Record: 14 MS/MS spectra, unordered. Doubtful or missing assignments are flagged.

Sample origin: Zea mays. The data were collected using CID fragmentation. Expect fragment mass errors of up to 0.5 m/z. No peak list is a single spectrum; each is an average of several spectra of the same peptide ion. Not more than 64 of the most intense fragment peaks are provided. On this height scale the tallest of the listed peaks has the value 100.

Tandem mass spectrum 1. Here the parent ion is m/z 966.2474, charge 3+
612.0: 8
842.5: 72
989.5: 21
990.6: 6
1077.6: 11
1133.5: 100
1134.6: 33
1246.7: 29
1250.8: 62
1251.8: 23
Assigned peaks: y10 = 1133.5 | y7 = 842.5 | b7 = 1250.8 | y10 isotope = 1134.6 | y11 = 1246.7 | b7 isotope = 1251.8 | y8 = 989.5 | y8 isotope = 990.6
Candidate: [+229.1629]-K[+229.1629]LNLPILPTTTIGSFPQTVELR
Reliability: tentative, 60%
Lower-ranked matches: something else - tentative, 40%

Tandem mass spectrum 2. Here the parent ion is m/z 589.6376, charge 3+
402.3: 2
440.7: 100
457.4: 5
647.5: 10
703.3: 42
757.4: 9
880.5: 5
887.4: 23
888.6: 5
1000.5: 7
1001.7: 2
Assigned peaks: b6++ = 440.7 | y6 = 703.3 | y8 = 887.4 | b10++ = 647.5 | y7-NH3 = 757.4 | y9 = 1000.5 | y8 isotope = 888.6 | b6 = 880.5 | y4-NH3 = 457.4 | b2 = 402.3
Candidate: [+229.1629]-N[+0.9840]GHVEIIANDQGNR
Reliability: good, 90%
Lower-ranked matches: none

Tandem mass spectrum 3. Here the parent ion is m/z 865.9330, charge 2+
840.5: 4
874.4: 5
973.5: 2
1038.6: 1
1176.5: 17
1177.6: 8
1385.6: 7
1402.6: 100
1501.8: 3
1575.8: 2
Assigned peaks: y11 = 1402.6 | y9 = 1176.5 | y9 isotope = 1177.6 | y11-NH3 = 1385.6 | b6 = 874.4 | y6-NH3 = 840.5
Candidate: [+229.1629]-VPEGFDYELYNR
Reliability: good, 90%
Lower-ranked matches: none

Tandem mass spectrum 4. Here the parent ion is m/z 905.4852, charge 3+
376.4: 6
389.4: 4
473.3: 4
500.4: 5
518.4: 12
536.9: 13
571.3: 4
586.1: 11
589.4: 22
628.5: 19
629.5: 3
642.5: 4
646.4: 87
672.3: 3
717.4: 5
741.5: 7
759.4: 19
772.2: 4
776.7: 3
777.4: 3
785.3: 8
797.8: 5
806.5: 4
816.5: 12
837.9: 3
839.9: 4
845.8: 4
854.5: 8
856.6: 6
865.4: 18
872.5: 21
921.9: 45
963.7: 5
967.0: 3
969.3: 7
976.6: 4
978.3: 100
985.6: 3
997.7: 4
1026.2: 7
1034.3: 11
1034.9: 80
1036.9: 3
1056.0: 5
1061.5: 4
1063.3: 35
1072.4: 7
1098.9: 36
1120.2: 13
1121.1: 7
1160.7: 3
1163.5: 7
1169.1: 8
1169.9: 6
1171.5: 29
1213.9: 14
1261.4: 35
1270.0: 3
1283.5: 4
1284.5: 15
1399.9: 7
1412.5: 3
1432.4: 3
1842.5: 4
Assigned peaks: b18++ = 978.3 | y6 = 646.4 | b19++ = 1034.9 | b17++ = 921.9 | b21++ or y22-H2O++ = 1098.9 | b24-H2O++ = 1261.4 | b20++ = 1063.3 | b10 or y11 = 1171.5 | y5 = 589.4 | y8 = 872.5 | y6-H2O = 628.5 | y7 = 759.4 | b16++ = 865.4 | b11 = 1284.5 | b23++ = 1213.9 | b9++ = 536.9 | y4 = 518.4 | b6 = 816.5 | y11++ or b10++ = 586.1 | y8-H2O = 854.5 | b9 = 1072.4 | y7-H2O = 741.5 | b12 = 1399.9 | b19-H2O++ = 1026.2 | b16-H2O++ = 856.6 | y4-H2O = 500.4 | b5 = 717.4 | y5-H2O = 571.3 | y3 = 389.4 | a3 = 473.3 | y6-H2O isotope = 629.5 | y9 = 985.6
Candidate: [+229.1629]-AEATDVANAVLDGSDAILLGAETLR
Reliability: firm, 99%
Lower-ranked matches: none

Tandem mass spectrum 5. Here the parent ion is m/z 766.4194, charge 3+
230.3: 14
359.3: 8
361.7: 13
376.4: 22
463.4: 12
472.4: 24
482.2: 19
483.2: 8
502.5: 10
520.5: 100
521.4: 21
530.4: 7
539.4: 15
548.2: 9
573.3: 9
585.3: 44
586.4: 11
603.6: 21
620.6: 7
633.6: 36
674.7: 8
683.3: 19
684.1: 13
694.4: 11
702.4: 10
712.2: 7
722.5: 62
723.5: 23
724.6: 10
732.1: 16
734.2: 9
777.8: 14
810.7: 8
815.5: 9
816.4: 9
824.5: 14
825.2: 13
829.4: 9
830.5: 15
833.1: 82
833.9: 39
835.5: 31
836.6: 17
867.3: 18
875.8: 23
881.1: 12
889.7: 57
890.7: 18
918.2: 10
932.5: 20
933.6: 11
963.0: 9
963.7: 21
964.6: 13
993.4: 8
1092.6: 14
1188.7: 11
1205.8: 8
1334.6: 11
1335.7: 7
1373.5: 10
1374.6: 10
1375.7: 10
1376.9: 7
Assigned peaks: y3 = 520.5 | b13++ = 833.1 | b4 = 722.5 | b14++ = 889.7 | b3 = 585.3 | y4 = 633.6 | b5 = 835.5 | b2 = 472.4 | y6 = 875.8 | b4 isotope = 723.5 | y1 = 376.4 | b6 = 963.7 | y3 isotope = 521.4 | b9++ = 603.6 | y7 = 932.5 | b5 isotope = 836.6 | y12++ = 732.1 | b8++ = 539.4 | y8 = 1092.6 | b6 isotope = 964.6 | y2 = 463.4 | y7 isotope = 933.6 | b3 isotope = 586.4 | b15++ = 918.2 | b1 = 359.3 | b9 = 1205.8 | b11++ = 712.2 | b8-H2O++ = 530.4
Candidate: [+229.1629]-EILHIQGGQC[+57.0215]GNQIGSK[+229.1629]
Reliability: firm, 99%
Lower-ranked matches: none

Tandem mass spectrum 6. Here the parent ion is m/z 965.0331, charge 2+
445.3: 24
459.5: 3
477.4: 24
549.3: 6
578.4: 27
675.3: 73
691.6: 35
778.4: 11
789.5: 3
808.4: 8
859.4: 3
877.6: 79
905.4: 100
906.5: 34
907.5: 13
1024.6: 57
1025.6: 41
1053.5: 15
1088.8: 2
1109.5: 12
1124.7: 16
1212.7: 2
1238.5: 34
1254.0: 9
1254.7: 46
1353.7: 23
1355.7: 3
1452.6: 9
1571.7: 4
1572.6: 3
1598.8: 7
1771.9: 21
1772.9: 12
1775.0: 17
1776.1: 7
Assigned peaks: b6 = 905.4 | y6 = 877.6 | b4 = 675.3 | y7 = 1024.6 | y9 = 1254.7 | y7 isotope = 1025.6 | y4 = 691.6 | b9 = 1238.5 | b6 isotope = 906.5 | y3 = 578.4 | b2 = 445.3 | y2 = 477.4 | y10 = 1353.7 | b8 = 1109.5 | a5 = 778.4 | b11 = 1452.6 | y12 = 1598.8 | y6-H2O = 859.4 | b5-NH3 = 789.5 | y2-H2O = 459.5
Candidate: [+229.1629]-TNMVMVFGEITTK[+229.1629]
Reliability: firm, 99%
Lower-ranked matches: none

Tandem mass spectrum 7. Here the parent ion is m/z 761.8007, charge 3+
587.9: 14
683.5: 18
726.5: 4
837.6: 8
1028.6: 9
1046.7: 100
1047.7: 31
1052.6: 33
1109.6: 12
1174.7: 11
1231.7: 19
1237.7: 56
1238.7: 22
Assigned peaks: y7 = 1046.7 | b12 = 1237.7 | b10 = 1052.6 | y7 isotope = 1047.7 | b12 isotope = 1238.7 | y9 = 1231.7 | b5 = 683.5 | y8++ = 587.9 | b11 = 1109.6 | y8 = 1174.7 | y7-H2O = 1028.6 | a6 = 726.5
Candidate: [+229.1629]-VAILGAAGGIGQPLSLLM[+15.9949]K[+229.1629]
Reliability: tentative, 60%
Lower-ranked matches: something else - tentative, 40%

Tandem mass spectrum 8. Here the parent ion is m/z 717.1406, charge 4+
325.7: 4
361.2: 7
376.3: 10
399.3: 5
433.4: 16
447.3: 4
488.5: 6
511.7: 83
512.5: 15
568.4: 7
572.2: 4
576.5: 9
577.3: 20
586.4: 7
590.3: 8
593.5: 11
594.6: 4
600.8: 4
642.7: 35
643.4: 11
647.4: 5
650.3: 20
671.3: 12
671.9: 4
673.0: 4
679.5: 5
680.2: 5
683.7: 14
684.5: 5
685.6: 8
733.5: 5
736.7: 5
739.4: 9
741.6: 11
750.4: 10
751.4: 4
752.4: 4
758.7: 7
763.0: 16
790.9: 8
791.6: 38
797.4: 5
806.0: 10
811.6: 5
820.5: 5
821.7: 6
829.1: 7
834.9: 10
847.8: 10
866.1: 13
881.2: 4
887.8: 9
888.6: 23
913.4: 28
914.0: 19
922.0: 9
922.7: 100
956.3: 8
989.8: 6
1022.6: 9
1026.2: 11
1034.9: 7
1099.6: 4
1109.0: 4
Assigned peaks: b16++ = 922.7 | y8++ = 511.7 | y14++ = 791.6 | b6 = 888.6 | y4 = 650.3 | y2 = 433.4 | y13++ = 763.0 | b15++ = 866.1 | b5 = 741.6 | y3 = 593.5 | b19-H2O++ = 1026.2 | y1 = 376.3 | b13++ = 750.4 | y15++ = 847.8 | y8 = 1022.6 | y9++ = 568.4 | y18++ = 989.8 | y5++ = 399.3 | y5 = 797.4 | y4++ = 325.7 | y3 isotope = 594.6
Candidate: [+229.1629]-VLDALFPSVLGGTC[+57.0215]AIPGAFGC[+57.0215]GK[+229.1629]
Reliability: firm, 99%
Lower-ranked matches: none

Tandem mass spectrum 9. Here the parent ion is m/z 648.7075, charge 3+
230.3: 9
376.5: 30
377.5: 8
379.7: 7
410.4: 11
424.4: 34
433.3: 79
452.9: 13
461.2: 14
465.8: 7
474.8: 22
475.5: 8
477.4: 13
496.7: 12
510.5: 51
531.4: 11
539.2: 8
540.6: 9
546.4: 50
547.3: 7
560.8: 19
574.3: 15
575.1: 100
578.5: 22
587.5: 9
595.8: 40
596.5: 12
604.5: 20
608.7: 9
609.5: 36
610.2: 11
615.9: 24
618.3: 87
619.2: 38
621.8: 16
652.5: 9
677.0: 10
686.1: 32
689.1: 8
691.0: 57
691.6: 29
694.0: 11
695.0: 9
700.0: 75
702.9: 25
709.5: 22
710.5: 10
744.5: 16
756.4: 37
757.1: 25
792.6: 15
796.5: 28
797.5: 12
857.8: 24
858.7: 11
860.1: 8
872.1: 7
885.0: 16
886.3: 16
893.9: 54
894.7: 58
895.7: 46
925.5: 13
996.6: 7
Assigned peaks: b6++ = 575.1 | b7++ = 618.3 | y2 = 433.3 | b8++ = 700.0 | b8-H2O++ = 691.0 | b5++ = 510.5 | y3 = 546.4 | b9++ = 756.4 | b7-H2O++ = 609.5 | b3++ = 424.4 | y1 = 376.5 | y5 = 796.5 | b4++ = 474.8 | y4 = 709.5 | y10++ = 792.6 | y6 = 925.5 | y5 isotope = 797.5 | y4 isotope = 710.5 | y1 isotope = 377.5 | b4-H2O++ = 465.8 | y3 isotope = 547.3 | y7 = 996.6
Candidate: [+229.1629]-MK[+229.1629]ETAESYLGK[+229.1629]
Reliability: firm, 99%
Lower-ranked matches: none

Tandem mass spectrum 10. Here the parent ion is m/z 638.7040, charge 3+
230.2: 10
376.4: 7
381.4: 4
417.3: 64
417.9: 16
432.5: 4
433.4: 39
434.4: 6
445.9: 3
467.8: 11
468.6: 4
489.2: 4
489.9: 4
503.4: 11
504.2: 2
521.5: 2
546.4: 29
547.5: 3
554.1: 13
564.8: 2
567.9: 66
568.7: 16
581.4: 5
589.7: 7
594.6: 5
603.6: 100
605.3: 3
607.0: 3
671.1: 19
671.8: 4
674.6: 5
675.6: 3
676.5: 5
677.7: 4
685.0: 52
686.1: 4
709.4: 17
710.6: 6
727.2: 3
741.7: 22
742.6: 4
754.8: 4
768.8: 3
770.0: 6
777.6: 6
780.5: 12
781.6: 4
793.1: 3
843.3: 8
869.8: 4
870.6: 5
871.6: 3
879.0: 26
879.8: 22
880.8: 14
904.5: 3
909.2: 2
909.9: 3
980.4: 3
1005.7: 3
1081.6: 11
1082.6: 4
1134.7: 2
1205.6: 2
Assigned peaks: b7++ = 603.6 | b6++ = 567.9 | b3++ = 417.3 | b8++ = 685.0 | y2 = 433.4 | y3 = 546.4 | b9++ = 741.7 | y4 = 709.4 | y5 = 780.5 | b5++ = 503.4 | y8 = 1081.6 | b4++ = 467.8 | y1 = 376.4 | y4 isotope = 710.6 | b10++ = 770.0 | y10++ = 777.6 | y2 isotope = 434.4 | y8 isotope = 1082.6 | y5 isotope = 781.6 | y3 isotope = 547.5 | b5 = 1005.7 | b7 = 1205.6 | b6 = 1134.7
Candidate: [+229.1629]-MK[+229.1629]DTAEAYLGK[+229.1629]
Reliability: firm, 99%
Lower-ranked matches: none

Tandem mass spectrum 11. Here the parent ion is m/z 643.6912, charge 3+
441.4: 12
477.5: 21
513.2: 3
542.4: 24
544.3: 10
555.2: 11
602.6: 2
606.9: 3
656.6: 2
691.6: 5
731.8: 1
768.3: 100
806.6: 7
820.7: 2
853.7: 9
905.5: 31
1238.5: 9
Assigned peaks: b12-H2O++ = 768.3 | b6 = 905.5 | y2 = 477.5 | b8++ = 555.2 | b9 = 1238.5 | b5 = 806.6 | y4 = 691.6 | y7++ = 513.2 | y5 = 820.7
Candidate: [+229.1629]-TNMVMVFGEITTK[+229.1629]
Reliability: good, 90%
Lower-ranked matches: none

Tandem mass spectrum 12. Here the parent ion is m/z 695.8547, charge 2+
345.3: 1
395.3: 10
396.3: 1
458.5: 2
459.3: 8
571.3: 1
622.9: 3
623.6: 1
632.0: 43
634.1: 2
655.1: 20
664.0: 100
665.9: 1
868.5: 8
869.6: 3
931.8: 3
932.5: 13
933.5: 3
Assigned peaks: b6 = 932.5 | y3 = 459.3 | b1 = 345.3
Candidate: [+229.1629]-DIIM[+15.9949]VDHM[+15.9949]R
Reliability: firm, 99%
Lower-ranked matches: none

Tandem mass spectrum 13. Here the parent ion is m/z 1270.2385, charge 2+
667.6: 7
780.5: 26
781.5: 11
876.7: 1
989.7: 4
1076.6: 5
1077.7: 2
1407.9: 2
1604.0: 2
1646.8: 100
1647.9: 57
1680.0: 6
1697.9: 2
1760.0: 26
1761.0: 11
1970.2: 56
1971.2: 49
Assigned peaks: y15 = 1646.8 | y15 isotope = 1647.9 | y18 = 1970.2 | y18 isotope = 1971.2 | y16 = 1760.0 | b5 = 780.5 | y16 isotope = 1761.0 | b5 isotope = 781.5 | b4 = 667.6 | b14-H2O = 1680.0 | y9 = 1076.6 | y8 = 989.7 | y9 isotope = 1077.7 | b14 = 1697.9 | b6-NH3 = 876.7
Candidate: [+229.1629]-LNLPILPTTTIGSFPQTVELR
Reliability: good, 90%
Lower-ranked matches: none

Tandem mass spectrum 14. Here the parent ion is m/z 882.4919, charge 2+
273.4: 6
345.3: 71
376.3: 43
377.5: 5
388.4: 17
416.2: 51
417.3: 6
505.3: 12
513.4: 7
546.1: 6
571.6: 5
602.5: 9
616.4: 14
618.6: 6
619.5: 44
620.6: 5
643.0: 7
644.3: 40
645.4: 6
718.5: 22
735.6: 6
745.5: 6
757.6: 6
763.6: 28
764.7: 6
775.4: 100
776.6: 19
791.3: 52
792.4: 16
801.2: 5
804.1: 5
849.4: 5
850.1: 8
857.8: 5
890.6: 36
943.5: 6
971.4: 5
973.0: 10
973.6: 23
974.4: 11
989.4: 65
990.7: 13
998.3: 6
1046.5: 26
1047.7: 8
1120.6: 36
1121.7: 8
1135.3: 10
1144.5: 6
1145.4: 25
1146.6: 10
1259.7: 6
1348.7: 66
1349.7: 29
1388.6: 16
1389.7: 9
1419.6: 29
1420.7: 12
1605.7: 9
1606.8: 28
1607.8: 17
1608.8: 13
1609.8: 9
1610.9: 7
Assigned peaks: y5 = 775.4 | b1 = 345.3 | y10 = 1348.7 | b7 = 989.4 | b5 = 791.3 | b2 = 416.2 | y3 = 619.5 | y1 = 376.3 | b4 = 644.3 | b6 = 890.6 | y8 = 1120.6 | y10 isotope = 1349.7 | y11 = 1419.6 | a5 = 763.6 | b8 = 1046.5 | b9 = 1145.4 | y7 = 973.6 | y4 = 718.5 | y5 isotope = 776.6 | a2 = 388.4 | b5 isotope = 792.4 | b11 = 1388.6 | a4 = 616.4 | y2 = 505.3 | y11 isotope = 1420.7 | b9 isotope = 1146.6 | b11 isotope = 1389.7 | b8 isotope = 1047.7 | y8 isotope = 1121.7 | b3 = 513.4 | b2 isotope = 417.3 | b4 isotope = 645.4 | y5-H2O = 757.6 | b10 = 1259.7 | y3 isotope = 620.6 | y1 isotope = 377.5 | b7-H2O = 971.4
Candidate: [+229.1629]-DAPMFVVGVNEK[+229.1629]
Reliability: firm, 99%
Lower-ranked matches: none